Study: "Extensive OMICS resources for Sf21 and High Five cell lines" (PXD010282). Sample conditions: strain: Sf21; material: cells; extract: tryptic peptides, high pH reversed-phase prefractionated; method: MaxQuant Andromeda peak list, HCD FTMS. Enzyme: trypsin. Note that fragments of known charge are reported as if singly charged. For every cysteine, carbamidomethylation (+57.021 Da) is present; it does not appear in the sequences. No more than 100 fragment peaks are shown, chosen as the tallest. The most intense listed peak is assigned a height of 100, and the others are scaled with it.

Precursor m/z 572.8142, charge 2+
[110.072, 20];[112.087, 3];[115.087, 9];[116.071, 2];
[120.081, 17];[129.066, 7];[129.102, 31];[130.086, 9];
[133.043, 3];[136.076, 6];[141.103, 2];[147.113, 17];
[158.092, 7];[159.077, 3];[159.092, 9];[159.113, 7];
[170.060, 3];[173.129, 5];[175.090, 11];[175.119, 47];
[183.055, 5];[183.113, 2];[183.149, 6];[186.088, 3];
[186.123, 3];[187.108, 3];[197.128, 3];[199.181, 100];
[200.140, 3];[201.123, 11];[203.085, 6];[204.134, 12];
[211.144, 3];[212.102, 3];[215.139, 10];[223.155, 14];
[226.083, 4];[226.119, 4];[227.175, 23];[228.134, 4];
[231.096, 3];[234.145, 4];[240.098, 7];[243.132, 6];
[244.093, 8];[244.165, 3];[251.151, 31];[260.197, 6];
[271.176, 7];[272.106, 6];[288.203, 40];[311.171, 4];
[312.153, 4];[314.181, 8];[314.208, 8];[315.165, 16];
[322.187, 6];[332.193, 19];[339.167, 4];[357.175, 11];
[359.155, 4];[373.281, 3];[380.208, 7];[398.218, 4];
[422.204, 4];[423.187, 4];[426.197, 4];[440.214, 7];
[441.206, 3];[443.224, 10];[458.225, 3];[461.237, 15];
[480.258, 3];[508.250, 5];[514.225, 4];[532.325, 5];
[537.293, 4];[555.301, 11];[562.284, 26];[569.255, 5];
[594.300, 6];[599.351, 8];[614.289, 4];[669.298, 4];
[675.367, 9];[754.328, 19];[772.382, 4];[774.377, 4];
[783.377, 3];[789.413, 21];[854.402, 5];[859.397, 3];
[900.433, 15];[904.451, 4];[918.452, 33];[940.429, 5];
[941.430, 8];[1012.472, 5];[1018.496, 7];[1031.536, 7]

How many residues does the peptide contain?
Residue count: 10.

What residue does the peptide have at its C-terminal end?
K, lysine.

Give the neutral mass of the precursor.
In daltons, 1143.614, from (m/z − 1.00728) × 2.

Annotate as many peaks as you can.
y1 +K 147.113 | y2 +G 204.134 | y3 +Q 332.193 | y4 +E 461.237 | y5 +T 562.284 | y6 +L 675.367 | y7 +N 789.413 | y8 +E 918.452 | y9 +I 1031.536 | b2 +II 227.175 | y1-H2O 129.102 | y1-NH3 130.086 | y2-H2O 186.123 | y2-NH3 187.108 | y3-H2O 314.181 | y3-NH3 315.165 | y4-H2O 443.224 | y7-NH3 772.382 | a2 199.181 | int(IEN-H2O) 339.167 | int(IEN) 357.175 | int(TEQ) 359.155 | int(ENLT) 458.225

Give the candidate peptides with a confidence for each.
IIENLTEQGK
Match confidence: firm, 99%

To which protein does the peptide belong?
tRNA dimethylallyltransferase (LOC118272341, A0A9R0ESU9, Spodoptera frugiperda), residues 92 to 101 (not unique: other genes encoding it, 1).

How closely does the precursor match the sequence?
theoretical_mz=572.8141; error=+0.3 ppm.

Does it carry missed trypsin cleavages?
None.

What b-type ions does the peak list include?
b2.